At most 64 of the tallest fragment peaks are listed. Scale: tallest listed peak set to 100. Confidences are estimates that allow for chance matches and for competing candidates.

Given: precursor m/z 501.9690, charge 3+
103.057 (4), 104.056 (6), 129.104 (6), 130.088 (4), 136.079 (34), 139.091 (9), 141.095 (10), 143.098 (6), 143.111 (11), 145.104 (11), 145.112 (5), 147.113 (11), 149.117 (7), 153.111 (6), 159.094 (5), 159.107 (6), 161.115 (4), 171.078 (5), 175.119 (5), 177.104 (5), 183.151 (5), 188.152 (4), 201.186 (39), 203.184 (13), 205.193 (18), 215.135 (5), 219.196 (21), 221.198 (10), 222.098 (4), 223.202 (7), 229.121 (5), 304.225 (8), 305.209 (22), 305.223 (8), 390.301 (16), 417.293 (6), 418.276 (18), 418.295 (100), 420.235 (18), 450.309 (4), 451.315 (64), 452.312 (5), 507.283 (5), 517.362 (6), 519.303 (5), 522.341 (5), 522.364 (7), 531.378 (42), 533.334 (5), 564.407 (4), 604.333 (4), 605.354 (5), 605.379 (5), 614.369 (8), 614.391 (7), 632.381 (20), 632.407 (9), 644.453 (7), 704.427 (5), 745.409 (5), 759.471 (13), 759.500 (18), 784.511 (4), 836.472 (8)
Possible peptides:
- (itraq8)-LLLDMYK(itraq8), 50%
- (itraq8)-IILDMYK(itraq8), 50%
I/L variants: identical fragment masses.
Observed mass: 1502.885 Da
Assignments (best match): y1 451.315, y2 614.391, y3 745.409, b1 418.295, b2 531.378, b3 644.453, b4 759.500, a1 390.301, whole tag 305.209

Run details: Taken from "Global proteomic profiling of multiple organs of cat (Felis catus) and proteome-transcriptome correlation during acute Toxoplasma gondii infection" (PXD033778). Organism(s): Felis catus. Cats were orally infected with Toxoplasma gondii PRU cysts or given PBS, and six organs were harvested on day 7 post-infection. iTRAQ 8-plex proteomics compared infected and control cats in each organ. The sample: time: 7 days post-infection. Proteolytic enzyme: trypsin. MS/MS acquired on TripleTOF 5600.